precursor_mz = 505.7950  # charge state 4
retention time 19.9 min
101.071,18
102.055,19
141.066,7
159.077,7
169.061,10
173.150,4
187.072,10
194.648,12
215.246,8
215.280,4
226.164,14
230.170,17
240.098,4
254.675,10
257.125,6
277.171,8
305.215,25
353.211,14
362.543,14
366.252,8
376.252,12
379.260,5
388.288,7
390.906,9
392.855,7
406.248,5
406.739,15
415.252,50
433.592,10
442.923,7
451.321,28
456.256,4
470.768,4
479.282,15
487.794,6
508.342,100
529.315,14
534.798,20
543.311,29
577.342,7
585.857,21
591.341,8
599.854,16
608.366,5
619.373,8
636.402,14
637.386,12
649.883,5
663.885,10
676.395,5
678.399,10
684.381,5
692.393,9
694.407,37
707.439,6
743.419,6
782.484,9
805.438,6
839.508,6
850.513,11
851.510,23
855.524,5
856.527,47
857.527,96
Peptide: (+304.21)-RRPDQQLQGEGK(+304.21) [99%]
Calculated mass: 2019.1471 Da; Error: +1.9 ppm; Explained intensity: 55%; Bonds covered: 8 of 11; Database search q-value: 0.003; Measured neutral mass: 2019.151 Da; Order not fixed by the main ion series: R1-D4
Fragment assignments: 508.34 y2, 415.25 b4++, 694.41 y4, 543.31 b6++, 451.32 y1, 305.22 cleaved tag, 534.80 b6-NH3++, 102.06 Imm-E, 101.07 Imm-Q, 599.85 b7++, 479.28 b5++, 406.74 b4-NH3++, 226.16 y1++, 362.54 b6+++, 637.39 y3, 187.07 internal GE, 663.89 b8++, 169.06 internal GE-H2O, 254.68 y2++, 692.39 b9++, 591.34 b7-NH3++, 619.37 y3-H2O, 277.17 b4+++, 442.92 b8+++, 159.08 internal GE-CO, 805.44 y5-NH3, 257.13 internal QQ, 676.40 y4-H2O, 406.25 b4-H2O++, 470.77 b5-NH3++

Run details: Taxon: Homo sapiens. Proteins were cut into peptides with trypsin. Measured on Q Exactive HF (HCD).